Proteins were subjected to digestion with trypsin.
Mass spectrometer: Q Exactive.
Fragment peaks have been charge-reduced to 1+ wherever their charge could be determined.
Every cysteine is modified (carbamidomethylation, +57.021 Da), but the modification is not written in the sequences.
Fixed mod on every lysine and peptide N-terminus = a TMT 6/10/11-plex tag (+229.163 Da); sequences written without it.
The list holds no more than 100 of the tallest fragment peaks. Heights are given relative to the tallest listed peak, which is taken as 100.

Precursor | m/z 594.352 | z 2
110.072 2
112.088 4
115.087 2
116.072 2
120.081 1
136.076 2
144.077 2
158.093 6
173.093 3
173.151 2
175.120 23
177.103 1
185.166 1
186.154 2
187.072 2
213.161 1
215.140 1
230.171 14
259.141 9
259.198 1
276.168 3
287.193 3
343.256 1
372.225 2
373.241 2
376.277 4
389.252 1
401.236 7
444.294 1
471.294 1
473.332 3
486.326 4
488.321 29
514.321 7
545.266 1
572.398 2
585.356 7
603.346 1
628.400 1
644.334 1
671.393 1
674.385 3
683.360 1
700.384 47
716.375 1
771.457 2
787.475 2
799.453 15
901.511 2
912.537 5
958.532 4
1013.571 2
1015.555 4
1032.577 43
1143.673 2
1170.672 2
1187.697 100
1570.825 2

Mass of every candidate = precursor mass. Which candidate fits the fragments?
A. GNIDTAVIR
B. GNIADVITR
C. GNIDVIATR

Choose B, GNIADVITR. Tally of matched b and y ions: 8 for A, 15 for B and 10 for C.

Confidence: 99%
What each peak is: prec (1187.70), b5 (700.38), y4 (488.32), y1 (175.12), b6 (799.45), tag ion (230.17), y2-NH3 (259.14), b4 (585.36), b2 (401.24), b3 (514.32), y1-NH3 (158.09), b7 (912.54), a3 (486.33), imm R-NH3 (112.09), b1 (287.19), y6 (674.39), y2 (276.17), a2 (373.24), y7 (787.48), y8 (901.51), y3-NH3 (372.23), AD internal (187.07), a6 (771.46), y3 (389.25), IT internal (215.14), a1 (259.20), b5-NH3 (683.36), y4-NH3 (471.29), y5 (603.35), VI internal (213.16), VI-CO internal (185.17)